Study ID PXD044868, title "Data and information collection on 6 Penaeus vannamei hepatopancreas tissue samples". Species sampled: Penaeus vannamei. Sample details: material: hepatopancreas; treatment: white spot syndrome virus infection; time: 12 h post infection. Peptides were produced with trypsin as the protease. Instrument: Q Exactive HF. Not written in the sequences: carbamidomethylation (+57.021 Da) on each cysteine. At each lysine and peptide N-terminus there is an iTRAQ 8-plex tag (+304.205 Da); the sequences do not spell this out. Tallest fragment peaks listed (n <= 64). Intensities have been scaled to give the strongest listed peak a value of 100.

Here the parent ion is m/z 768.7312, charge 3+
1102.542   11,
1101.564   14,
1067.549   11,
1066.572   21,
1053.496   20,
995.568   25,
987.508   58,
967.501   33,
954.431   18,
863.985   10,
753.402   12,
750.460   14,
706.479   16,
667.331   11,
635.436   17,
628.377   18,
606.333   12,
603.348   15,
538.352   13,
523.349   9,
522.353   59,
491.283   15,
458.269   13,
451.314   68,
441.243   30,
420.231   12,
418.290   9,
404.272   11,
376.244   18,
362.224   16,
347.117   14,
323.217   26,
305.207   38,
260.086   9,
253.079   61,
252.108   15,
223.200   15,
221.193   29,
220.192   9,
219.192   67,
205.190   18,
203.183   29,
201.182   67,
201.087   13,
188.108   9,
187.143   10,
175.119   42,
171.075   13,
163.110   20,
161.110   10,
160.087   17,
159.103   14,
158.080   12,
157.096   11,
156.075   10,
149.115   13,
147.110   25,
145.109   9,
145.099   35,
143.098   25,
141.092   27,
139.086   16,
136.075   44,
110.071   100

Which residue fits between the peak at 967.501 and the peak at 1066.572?
The gap comes to 99.071. The residue that fits is valine (V), residue mass 99.068.

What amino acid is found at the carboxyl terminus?
Arginine, written R.

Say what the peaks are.
  175.119 y1 +R
  603.348 y5
  987.508 y9
  1101.564 y10 +N
  376.244 b1 +A
  606.333 b3 +TE
  753.402 b4 +F
  967.501 b6 +VD
  1066.572 b7 +V
  110.071 imm(H)

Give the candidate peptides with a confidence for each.
ATEFVDVHNPATN[+0.9840]EVVTR, fairly confident, 95%

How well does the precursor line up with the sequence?
Using the theoretical m/z of 768.7306, one obtains an error of +0.7 ppm.

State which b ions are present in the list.
b1, b3, b4, b6 and b7.

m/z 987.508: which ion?
m/z 987.508: y9, the last 9 residues (PATNEVVTR), charge 1+.